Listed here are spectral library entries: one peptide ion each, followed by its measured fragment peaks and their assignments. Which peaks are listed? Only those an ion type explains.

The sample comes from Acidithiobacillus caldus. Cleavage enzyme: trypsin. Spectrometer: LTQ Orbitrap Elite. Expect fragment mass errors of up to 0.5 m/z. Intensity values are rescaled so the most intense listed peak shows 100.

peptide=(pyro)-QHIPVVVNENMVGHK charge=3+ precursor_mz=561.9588
[249.02, 29.4] (b2)
[334.14, 5.7] (a3)
[341.16, 3.3] (y3)
[362.16, 24.2] (b3)
[363.13, 4.1] (b3 13C)
[440.26, 2.7] (y4)
[464.71, 4.0] (y8(2+))
[514.25, 5.5] (y9(2+))
[553.26, 5.4] (y5-H2O)
[657.37, 11.3] (b6)
[661.87, 100.0] (y12(2+))
[718.37, 19.4] (y13(2+))
[756.43, 2.7] (b7)
[814.41, 2.3] (y7)
[928.41, 7.1] (y8)
[929.41, 3.6] (y8 13C)
Est. probability: 99%

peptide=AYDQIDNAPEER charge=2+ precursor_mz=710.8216
[235.07, 3.6] (b2)
[304.14, 8.0] (y2)
[350.12, 6.3] (b3)
[460.20, 1.4] (b4-H2O)
[478.22, 4.7] (b4)
[512.29, 2.1] (y4-H2O)
[530.24, 100.0] (y4)
[531.21, 13.1] (y4 13C)
[536.22, 5.2] (y9(2+))
[574.23, 5.8] (b5-NH3)
[591.25, 25.0] (b5)
[592.27, 5.7] (b5 13C)
[593.71, 14.2] (y10(2+))
[601.32, 37.7] (y5)
[602.34, 5.9] (y5 13C)
[689.27, 2.3] (b6-NH3)
[698.30, 1.9] (y6-NH3)
[701.87, 7.8] (precursor-H2O(2+))
[803.33, 8.7] (b7-NH3)
[804.34, 1.6] (b7-NH3 13C)
[813.36, 2.4] (y7-NH3)
[820.39, 8.1] (b7)
[821.39, 2.4] (b7 13C)
[830.37, 67.3] (y7)
[831.37, 16.4] (y7 13C)
[873.43, 4.5] (b8-H2O)
[874.34, 26.0] (b8-NH3)
[875.38, 7.9] (b8-NH3 13C)
[891.37, 37.6] (b8)
[892.39, 13.2] (b8 13C)
[943.46, 21.5] (y8)
[944.49, 6.6] (y8 13C)
[1071.53, 4.1] (y9)
[1117.46, 1.5] (b10)
[1118.56, 1.2] (b10 13C)
[1186.55, 4.5] (y10)
[1187.47, 2.0] (y10 13C)
[1246.49, 4.1] (b11)
[1247.48, 2.4] (b11 13C)
Est. probability: 99%

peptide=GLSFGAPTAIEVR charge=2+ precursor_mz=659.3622
[258.13, 2.0] (b3)
[274.16, 2.5] (y2)
[387.15, 5.1] (b4-H2O)
[388.16, 1.5] (b4-H2O 13C)
[403.26, 7.0] (y3)
[462.25, 3.1] (b5)
[505.29, 4.7] (a6)
[515.28, 25.3] (b6-H2O)
[516.32, 8.1] (y4)
[530.79, 4.1] (y10(2+))
[533.30, 18.3] (b6)
[574.33, 11.2] (y11(2+))
[587.38, 2.5] (y5)
[650.39, 16.5] (precursor-H2O(2+))
[785.52, 100.0] (y7)
[786.48, 24.8] (y7 13C)
[802.44, 2.7] (b9)
[856.54, 11.0] (y8)
[857.53, 2.3] (y8 13C)
[897.49, 1.8] (b10-H2O)
[913.56, 25.8] (y9)
[914.50, 4.3] (y9 13C)
[915.53, 5.4] (b10)
[916.50, 1.5] (b10 13C)
[1044.60, 1.3] (b11)
[1060.65, 5.6] (y10)
[1143.59, 1.1] (b12)
Est. probability: 99%

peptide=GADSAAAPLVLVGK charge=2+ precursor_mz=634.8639
[331.17, 4.2] (b4)
[374.20, 3.0] (a5)
[384.21, 11.6] (b5-H2O)
[402.24, 23.9] (b5)
[403.23, 3.4] (b5 13C)
[416.31, 13.3] (y4)
[455.27, 12.7] (b6-H2O)
[473.27, 17.9] (b6)
[515.34, 24.1] (y5)
[526.29, 12.7] (b7-H2O)
[544.32, 41.6] (b7)
[545.41, 10.8] (b7 13C)
[625.91, 67.5] (precursor-H2O(2+))
[725.58, 76.5] (y7)
[796.61, 83.4] (y8)
[797.56, 18.4] (y8 13C)
[853.56, 15.7] (b10)
[867.65, 100.0] (y9)
[868.64, 11.3] (y9 13C)
[938.73, 11.3] (y10)
[966.55, 2.3] (b11)
[1065.73, 17.8] (b12)
[1066.69, 8.7] (b12 13C)
Est. probability: 99%